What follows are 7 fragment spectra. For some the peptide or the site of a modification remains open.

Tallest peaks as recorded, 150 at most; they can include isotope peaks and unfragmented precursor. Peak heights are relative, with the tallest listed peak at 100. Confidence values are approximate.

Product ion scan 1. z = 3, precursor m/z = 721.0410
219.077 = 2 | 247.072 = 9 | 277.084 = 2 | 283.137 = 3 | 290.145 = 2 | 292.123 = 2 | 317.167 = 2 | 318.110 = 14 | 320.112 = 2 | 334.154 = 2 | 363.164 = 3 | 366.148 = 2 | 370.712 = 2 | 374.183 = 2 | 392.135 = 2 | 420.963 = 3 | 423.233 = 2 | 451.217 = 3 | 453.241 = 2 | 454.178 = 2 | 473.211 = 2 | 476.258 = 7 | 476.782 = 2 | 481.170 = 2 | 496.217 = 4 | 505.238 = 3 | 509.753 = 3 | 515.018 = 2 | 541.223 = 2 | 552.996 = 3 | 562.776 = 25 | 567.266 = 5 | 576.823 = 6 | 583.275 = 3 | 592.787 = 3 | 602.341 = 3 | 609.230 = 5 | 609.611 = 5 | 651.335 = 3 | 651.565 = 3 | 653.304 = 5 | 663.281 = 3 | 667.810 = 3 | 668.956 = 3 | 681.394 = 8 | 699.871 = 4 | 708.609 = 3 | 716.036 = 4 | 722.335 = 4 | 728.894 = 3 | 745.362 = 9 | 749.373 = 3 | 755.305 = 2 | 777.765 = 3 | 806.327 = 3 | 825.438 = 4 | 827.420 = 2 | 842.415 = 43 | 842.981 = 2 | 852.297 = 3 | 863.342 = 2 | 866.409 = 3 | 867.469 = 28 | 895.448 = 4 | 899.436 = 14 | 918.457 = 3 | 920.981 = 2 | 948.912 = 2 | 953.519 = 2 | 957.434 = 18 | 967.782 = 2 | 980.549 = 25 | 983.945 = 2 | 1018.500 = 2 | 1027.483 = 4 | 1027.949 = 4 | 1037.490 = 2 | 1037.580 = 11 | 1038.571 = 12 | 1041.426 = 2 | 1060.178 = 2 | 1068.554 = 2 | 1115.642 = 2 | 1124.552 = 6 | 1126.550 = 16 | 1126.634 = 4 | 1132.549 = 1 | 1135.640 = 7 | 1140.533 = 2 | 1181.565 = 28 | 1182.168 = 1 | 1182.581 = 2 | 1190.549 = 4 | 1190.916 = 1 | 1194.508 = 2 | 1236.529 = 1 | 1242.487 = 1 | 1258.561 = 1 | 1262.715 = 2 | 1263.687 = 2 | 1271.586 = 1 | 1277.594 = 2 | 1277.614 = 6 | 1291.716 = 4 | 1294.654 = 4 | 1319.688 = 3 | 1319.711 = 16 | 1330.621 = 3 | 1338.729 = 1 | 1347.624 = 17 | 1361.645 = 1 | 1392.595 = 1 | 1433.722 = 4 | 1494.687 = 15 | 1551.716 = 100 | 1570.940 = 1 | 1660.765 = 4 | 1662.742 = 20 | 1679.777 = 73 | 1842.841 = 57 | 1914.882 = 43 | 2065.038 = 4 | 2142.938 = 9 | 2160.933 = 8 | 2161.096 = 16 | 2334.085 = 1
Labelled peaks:
476.258	y(4)
745.362	y(7)
842.415	y(8)
899.436	y(9)
1027.483	y(10)
1124.552	y(11)
562.776	y(11)++
1181.565	y(12)
1294.654	y(13)
681.394	b(7)
867.469	b(9)
980.549	b(10)
1037.580	b(11)
1319.711	b(14)
505.238	y(10)-H2O++
1277.614	y(13)-NH3
423.233	b(4)-NH3
699.871	b(15)-H2O++
1291.716	a(14)
Hits: {"RGLP(ox)GALGEIGPQGPPGDPGFR": "outside chance, 35%"}

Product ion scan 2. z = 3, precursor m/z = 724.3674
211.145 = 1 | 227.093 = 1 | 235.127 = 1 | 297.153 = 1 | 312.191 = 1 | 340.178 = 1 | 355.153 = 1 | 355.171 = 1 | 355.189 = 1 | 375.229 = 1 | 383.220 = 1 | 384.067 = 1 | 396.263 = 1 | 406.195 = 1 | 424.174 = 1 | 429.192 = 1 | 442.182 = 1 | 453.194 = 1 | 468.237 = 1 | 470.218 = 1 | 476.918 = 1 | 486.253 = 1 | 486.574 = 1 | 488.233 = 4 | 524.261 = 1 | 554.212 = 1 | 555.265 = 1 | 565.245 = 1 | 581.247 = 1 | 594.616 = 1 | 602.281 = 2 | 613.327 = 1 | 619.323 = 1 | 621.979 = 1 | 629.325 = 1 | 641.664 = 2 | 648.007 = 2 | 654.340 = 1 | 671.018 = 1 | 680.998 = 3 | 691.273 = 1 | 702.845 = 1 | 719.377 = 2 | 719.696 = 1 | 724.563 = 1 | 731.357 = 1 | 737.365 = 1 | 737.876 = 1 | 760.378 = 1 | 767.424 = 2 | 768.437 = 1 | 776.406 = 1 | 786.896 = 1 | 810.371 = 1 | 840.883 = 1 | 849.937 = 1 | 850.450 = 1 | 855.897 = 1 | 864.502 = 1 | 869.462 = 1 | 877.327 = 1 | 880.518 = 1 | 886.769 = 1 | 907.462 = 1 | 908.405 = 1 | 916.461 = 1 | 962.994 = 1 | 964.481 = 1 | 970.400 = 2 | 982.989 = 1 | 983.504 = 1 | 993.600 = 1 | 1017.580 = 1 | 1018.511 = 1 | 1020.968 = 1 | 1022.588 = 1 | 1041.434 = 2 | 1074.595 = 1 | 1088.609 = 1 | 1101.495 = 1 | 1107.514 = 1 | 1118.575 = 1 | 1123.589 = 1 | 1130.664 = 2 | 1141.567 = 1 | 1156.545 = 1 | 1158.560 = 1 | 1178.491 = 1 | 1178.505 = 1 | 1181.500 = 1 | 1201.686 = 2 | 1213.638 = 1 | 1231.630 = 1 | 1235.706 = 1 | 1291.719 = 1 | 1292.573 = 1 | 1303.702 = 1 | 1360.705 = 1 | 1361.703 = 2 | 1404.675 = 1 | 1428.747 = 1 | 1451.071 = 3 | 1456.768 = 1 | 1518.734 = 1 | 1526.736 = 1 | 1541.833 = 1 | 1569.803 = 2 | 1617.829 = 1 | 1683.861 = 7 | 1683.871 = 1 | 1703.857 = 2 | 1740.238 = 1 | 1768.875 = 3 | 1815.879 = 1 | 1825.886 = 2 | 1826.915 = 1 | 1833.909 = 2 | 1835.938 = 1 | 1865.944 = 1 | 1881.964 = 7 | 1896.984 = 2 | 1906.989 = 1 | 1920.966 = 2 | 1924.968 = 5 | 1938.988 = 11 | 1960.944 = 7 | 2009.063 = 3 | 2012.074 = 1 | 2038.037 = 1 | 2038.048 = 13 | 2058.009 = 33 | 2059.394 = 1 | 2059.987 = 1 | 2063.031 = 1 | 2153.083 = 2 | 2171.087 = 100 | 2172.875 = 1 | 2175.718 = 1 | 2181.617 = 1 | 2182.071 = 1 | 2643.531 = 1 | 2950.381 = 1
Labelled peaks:
488.233	y(5)
602.281	y(6)
810.371	y(8)
970.400	y(9)
1041.434	y(10)
1178.491	y(11)
1404.675	y(13)
702.845	y(13)++
1703.857	y(16)
916.461	y(17)++
1960.944	y(18)
2058.009	y(19)
211.145	b(2)
468.237	b(4)
555.265	b(5)
654.340	b(6)
767.424	b(7)
880.518	b(8)
993.600	b(9)
1130.664	b(10)
1201.686	b(11)
1361.703	b(12)
1569.803	b(14)
1683.861	b(15)
1881.964	b(17)
1938.988	b(18)
2038.048	b(19)
470.218	y(5)-H2O
581.247	y(11)-NH3++
907.462	y(17)-H2O++
776.406	b(14)-H2O++
1920.966	b(18)-H2O
312.191	a(3)
2171.087	precursor
Hits: {"IPEQSVLLLHAC(cam)AHNPTGVD": "secure, 99%"}
PTMs: carbamidomethylation on C12
Mass error: -1.7 ppm
Protein: Aspartate aminotransferase, mitochondrial (Got2, P05202)
Cleavage: one end was not made by the enzyme
Stretches of unproven order: A13-H14, P16-T17

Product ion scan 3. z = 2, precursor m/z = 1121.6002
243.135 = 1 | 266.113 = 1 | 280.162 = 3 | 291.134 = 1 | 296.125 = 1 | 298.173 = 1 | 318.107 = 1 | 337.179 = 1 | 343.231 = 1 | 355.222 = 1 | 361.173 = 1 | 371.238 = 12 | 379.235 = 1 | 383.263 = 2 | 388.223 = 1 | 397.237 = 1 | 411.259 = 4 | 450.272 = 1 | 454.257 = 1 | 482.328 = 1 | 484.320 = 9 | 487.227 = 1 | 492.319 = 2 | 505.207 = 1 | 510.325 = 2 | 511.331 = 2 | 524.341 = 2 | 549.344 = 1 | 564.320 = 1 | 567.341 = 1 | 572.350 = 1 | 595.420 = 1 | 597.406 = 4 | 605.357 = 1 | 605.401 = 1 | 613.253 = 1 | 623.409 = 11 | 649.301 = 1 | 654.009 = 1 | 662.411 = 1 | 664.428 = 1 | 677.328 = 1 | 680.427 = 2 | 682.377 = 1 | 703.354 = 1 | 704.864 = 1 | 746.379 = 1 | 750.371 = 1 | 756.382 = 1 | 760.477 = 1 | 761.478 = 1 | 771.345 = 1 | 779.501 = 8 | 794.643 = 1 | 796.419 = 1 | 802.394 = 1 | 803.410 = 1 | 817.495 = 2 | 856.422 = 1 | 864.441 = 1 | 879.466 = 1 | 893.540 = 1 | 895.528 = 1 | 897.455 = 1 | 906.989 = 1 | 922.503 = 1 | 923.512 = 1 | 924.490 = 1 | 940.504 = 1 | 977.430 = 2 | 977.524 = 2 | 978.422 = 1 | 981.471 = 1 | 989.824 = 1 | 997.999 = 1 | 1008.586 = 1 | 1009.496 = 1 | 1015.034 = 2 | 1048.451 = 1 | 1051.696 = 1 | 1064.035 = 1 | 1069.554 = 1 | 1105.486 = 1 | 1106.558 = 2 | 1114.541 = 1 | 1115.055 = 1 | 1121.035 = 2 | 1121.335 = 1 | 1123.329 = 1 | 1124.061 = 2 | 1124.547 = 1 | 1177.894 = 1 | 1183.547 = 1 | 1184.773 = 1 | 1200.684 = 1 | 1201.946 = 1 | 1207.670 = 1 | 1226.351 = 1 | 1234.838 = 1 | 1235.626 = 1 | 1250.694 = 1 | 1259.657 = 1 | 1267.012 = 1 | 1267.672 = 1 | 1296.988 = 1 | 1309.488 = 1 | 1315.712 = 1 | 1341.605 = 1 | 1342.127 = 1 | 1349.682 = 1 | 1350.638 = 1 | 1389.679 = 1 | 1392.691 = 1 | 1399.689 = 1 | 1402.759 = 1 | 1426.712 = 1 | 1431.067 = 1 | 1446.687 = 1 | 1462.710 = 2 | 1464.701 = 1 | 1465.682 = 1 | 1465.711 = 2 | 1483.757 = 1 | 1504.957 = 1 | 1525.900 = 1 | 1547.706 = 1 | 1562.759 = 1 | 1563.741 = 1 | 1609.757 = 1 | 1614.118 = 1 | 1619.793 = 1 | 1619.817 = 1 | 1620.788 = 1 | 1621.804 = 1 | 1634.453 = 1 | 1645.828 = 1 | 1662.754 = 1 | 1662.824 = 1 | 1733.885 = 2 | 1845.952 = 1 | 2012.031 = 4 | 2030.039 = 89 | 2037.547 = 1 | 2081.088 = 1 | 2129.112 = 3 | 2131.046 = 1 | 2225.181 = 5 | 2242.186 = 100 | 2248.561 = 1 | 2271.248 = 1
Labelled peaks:
371.238	y(3)
484.320	y(4)
597.406	y(5)
760.477	y(6)
817.495	y(7)
977.524	y(8)
1106.558	y(9)
1462.710	y(12)
1015.034	y(18)++
397.237	b(4)
510.325	b(5)
623.409	b(6)
680.427	b(7)
779.501	b(8)
893.540	b(9)
2012.031	y(18)-NH3
379.235	b(4)-H2O
492.319	b(5)-H2O
605.401	b(6)-H2O
662.411	b(7)-H2O
761.478	b(8)-H2O
1464.701	b(14)-NH3
482.328	a(5)
280.162	internal PSI-H2O
298.173	internal PSI
383.263	internal IIGV
411.259	internal PSII
511.331	b(5) 13C
1465.711	b(14)-NH3 13C
Hits: {"IVPSIIGVNNQEC(cam)GYILPVR with an M+1 precursor": "uncertain, 45%", "IVPSIIGVNN(deam)QEC(cam)GYILPVR": "outside chance, 30%", "IVPSIIGVNNQ(deam)EC(cam)GYILPVR": "outside chance, 10%"}
Protein: Carboxylesterase 5A (Ces5a, Q6AW46)

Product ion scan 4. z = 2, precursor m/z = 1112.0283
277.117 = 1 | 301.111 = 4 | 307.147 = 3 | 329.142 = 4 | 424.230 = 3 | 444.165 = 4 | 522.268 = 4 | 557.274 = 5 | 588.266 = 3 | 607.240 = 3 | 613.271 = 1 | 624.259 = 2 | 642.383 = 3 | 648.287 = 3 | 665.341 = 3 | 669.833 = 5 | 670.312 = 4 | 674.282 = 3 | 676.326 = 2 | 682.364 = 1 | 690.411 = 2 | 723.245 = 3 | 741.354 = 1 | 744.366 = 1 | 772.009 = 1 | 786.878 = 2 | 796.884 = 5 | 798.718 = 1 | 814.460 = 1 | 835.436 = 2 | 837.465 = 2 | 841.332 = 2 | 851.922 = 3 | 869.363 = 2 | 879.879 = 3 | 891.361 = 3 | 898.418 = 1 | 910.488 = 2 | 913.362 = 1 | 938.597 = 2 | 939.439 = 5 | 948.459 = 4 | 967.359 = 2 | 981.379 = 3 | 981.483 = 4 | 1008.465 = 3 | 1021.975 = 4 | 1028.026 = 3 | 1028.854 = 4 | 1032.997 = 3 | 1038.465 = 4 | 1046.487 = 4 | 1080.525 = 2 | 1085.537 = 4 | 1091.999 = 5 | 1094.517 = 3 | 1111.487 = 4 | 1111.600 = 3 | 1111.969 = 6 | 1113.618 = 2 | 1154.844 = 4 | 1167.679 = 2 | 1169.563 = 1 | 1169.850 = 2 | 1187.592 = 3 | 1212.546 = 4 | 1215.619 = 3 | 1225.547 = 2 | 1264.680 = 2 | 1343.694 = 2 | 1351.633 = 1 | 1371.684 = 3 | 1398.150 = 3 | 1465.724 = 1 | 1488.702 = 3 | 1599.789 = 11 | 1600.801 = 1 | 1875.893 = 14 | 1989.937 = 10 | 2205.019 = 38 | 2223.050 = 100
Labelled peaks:
624.259	y(5)
682.364	b(6)
910.488	b(8)
1371.684	b(12)
1599.789	b(14)
1875.893	b(16)
1989.937	b(17)
607.240	y(5)-NH3
879.879	y(15)-NH3++
1021.975	y(18)-NH3++
665.341	b(6)-NH3
1169.563	b(10)-NH3
2223.050	precursor
1600.801	b(14) 13C
Hits: {"YGVKPHDIFEANDLFENTN": "favoured, 75%"}

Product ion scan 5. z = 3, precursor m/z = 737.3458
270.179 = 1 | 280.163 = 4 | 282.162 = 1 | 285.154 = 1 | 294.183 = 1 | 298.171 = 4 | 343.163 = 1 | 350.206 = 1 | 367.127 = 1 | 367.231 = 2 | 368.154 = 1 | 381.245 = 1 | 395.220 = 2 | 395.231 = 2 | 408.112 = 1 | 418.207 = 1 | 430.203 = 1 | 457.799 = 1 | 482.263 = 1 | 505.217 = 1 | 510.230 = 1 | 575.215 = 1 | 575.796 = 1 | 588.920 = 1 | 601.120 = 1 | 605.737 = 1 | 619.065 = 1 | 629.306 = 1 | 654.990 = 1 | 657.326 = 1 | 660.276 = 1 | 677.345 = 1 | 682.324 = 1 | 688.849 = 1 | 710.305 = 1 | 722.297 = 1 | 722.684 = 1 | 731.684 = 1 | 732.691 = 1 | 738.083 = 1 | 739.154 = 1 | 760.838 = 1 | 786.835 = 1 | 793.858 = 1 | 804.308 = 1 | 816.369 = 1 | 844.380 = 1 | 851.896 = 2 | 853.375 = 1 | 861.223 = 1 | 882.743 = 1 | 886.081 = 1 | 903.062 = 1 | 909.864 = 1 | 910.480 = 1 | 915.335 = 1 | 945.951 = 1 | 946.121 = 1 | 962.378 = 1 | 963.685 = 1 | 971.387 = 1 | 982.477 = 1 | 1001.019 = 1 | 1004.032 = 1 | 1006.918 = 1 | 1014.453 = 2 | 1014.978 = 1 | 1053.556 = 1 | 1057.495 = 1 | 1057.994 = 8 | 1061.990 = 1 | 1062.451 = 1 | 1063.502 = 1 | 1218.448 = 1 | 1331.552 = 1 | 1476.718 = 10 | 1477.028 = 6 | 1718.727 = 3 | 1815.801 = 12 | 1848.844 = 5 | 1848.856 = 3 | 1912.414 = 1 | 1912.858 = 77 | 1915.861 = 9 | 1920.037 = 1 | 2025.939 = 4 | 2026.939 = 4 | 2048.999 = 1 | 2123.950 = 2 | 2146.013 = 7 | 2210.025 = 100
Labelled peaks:
294.183	y(2)
482.263	y(4)
844.380	y(7)
851.896	y(14)++
1815.801	y(15)
1912.858	y(16)
2025.939	y(17)
298.171	b(3)
395.231	b(4)
280.163	b(3)-H2O
270.179	a(3)
731.684	precursor-NH3+++
2210.025	precursor
2026.939	y(17) 13C
Hits: {"PSLPP(ox)FERPEAEAMC(cam)TSFK": "outside chance, 30%", "PSLPPFERP(ox)EAEAMC(cam)TSFK": "outside chance, 15%", "PSLPPFERPEAEAM(ox)C(cam)TSFK": "outside chance, 5%"}

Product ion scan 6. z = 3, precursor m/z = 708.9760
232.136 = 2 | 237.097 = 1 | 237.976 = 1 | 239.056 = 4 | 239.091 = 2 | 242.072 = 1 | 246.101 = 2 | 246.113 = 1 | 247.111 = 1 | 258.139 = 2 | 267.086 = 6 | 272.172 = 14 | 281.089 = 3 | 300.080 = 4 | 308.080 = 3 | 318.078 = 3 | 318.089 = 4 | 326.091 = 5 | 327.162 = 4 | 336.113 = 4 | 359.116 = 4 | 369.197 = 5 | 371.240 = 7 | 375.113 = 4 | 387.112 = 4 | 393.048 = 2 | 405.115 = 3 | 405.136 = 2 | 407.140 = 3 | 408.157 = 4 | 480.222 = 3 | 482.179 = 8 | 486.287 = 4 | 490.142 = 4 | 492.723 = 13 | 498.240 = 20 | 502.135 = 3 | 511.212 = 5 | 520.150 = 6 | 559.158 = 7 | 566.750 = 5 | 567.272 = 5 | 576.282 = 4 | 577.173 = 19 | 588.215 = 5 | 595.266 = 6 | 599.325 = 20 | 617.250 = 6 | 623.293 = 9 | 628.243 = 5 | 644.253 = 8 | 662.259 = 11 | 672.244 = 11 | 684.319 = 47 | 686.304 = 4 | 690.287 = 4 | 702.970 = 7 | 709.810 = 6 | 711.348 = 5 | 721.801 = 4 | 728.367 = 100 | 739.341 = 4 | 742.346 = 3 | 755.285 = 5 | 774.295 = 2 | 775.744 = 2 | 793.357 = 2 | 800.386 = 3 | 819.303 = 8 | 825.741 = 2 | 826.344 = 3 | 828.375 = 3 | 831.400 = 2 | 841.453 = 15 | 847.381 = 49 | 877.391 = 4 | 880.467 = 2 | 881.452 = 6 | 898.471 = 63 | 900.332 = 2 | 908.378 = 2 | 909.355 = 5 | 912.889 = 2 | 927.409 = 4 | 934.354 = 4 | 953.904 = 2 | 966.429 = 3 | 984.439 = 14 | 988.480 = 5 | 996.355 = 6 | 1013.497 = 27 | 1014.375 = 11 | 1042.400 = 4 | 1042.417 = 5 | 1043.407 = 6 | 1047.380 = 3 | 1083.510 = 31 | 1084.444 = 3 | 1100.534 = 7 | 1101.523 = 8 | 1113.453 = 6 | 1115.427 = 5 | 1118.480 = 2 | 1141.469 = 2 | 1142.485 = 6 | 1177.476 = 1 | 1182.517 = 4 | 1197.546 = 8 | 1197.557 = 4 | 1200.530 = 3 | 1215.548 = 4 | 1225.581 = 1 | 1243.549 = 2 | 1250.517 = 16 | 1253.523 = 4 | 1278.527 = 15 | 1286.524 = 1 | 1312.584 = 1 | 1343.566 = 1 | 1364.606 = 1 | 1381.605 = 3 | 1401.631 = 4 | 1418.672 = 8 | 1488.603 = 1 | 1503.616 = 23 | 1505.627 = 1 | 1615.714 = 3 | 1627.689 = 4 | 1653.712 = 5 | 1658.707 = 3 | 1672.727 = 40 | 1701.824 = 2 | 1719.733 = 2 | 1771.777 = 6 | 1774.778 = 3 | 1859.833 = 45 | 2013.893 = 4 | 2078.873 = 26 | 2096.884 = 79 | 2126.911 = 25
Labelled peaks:
232.136	y(2)
369.197	y(3)
498.240	y(4)
684.319	y(5)
847.381	y(6)
984.439	y(7)
492.723	y(7)++
1083.510	y(8)
1615.714	y(13)
1672.727	y(14)
1771.777	y(15)
623.293	b(6)
1042.400	b(10)
1141.469	b(11)
1278.527	b(12)
1627.689	b(14)
480.222	y(4)-H2O
966.429	y(7)-H2O
877.391	y(15)-H2O++
267.086	b(2)-H2O
336.113	b(3)-H2O
909.355	b(9)-H2O
702.970	precursor-H2O+++
Hits: {"M(ox)HS(-h2o)VGIC(cam)GSDVHYWEHGR": "favoured, 70%"}

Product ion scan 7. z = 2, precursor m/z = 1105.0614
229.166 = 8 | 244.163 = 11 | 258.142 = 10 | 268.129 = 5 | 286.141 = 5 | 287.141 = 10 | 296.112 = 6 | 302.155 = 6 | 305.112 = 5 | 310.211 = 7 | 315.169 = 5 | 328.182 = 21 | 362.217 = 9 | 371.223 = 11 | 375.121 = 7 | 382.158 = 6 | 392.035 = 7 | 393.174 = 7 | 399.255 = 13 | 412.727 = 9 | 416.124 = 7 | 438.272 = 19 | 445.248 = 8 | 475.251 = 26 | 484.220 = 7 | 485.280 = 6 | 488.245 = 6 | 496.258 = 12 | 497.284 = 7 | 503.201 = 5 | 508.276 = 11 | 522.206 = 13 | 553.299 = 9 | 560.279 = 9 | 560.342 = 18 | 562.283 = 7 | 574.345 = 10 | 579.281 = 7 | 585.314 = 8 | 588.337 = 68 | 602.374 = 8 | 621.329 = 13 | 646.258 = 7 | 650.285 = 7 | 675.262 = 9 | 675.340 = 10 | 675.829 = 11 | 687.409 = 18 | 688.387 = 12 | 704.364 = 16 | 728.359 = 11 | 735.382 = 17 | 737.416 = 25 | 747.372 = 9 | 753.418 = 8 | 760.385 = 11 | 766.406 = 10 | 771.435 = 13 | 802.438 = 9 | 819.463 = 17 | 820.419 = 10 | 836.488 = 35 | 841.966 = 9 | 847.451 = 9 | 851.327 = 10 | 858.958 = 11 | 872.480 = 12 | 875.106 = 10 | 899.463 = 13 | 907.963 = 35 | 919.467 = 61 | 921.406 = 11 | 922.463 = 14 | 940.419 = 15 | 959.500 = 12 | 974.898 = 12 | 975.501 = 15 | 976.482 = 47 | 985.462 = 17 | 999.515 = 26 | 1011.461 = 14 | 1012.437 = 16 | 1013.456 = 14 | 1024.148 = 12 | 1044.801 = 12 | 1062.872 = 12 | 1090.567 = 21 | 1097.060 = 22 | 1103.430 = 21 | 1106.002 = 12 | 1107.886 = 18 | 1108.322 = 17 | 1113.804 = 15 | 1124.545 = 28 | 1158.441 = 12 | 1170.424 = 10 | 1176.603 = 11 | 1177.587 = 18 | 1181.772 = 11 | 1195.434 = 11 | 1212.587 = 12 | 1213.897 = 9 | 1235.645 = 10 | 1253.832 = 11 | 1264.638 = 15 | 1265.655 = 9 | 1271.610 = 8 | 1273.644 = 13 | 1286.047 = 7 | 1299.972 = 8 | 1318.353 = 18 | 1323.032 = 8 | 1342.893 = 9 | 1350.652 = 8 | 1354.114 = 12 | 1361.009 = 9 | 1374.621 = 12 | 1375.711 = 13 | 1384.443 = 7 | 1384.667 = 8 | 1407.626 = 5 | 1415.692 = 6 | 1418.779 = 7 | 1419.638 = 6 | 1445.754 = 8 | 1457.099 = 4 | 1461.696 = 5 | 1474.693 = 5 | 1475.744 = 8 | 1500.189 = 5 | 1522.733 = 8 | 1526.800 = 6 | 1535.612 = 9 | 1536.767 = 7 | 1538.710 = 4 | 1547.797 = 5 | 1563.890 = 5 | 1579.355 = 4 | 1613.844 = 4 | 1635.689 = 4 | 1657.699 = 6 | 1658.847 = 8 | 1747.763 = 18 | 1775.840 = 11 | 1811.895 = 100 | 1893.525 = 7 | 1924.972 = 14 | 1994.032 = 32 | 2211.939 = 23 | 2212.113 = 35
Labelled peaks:
621.329	y(5)
735.382	y(6)
919.467	y(8)
976.482	y(9)
1176.603	y(11)
1350.652	y(13)
675.829	y(13)++
1522.733	y(15)
328.182	b(3)
475.251	b(4)
588.337	b(5)
687.409	b(6)
802.438	b(7)
560.342	a(5)
Hits: {"DIVFLVDGSSSLGPSNFN(deam)AIR": "favoured, 80%", "DIVFLVDGSSSLGPSN(deam)FNAIR": "outside chance, 10%"}
Protein: Collagen alpha-3(VI) chain (Col6a3, E9PWQ3)

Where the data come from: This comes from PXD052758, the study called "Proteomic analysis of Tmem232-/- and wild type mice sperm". Organism: Mus musculus. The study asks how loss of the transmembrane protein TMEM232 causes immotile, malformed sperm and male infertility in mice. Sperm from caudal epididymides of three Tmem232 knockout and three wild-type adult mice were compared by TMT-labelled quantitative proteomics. The proteins underwent trypsin digestion. The mass spectrometer used for acquisition was timsTOF Pro. These are deconvoluted peaks, so an ion of higher charge, the precursor included, can appear at its 1+ m/z.